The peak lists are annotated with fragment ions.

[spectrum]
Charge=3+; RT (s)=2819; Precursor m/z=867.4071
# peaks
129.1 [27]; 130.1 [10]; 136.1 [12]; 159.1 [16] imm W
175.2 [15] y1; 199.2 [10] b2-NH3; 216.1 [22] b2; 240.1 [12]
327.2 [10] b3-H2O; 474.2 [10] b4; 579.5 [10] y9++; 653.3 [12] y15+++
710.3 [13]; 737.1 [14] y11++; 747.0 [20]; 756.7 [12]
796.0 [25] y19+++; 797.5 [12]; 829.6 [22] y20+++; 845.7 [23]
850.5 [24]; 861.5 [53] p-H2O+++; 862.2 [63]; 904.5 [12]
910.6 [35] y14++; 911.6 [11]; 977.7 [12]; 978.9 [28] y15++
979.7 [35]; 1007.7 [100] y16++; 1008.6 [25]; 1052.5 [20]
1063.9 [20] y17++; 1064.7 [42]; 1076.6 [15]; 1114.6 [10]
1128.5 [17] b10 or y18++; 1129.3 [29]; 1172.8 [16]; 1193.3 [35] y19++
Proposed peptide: NTEELGHEAFWEQELQREQAR
P(correct): 90%
Lower-ranked matches: none in contention
PTMs: none | Error: -2.2 ppm | Share of listed intensity explained: 50% | Backbone bonds with an ion: 9 of 20 | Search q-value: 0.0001 | Protein match: Ras association domain-containing protein 7 (Rassf7, Q9DD19) | Residues: 170-190 | Taxon: Mus musculus | Neutral mass: 2599.199 Da | Residues the ladder does not order: E8-F10, W11-E12, Q13-A20

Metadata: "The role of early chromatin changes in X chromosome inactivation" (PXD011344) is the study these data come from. The sample was sourced from Mus musculus. The sample: strain: TX1072 female embryonic stem cell line or derived clone; material: embryonic stem cell nuclear extract; extract: anti-FLAG immunoprecipitation, on-bead digest. The protease here was trypsin. Run on Orbitrap Fusion, fragmented with HCD. MS2 resolution: low (0.5 m/z tolerance).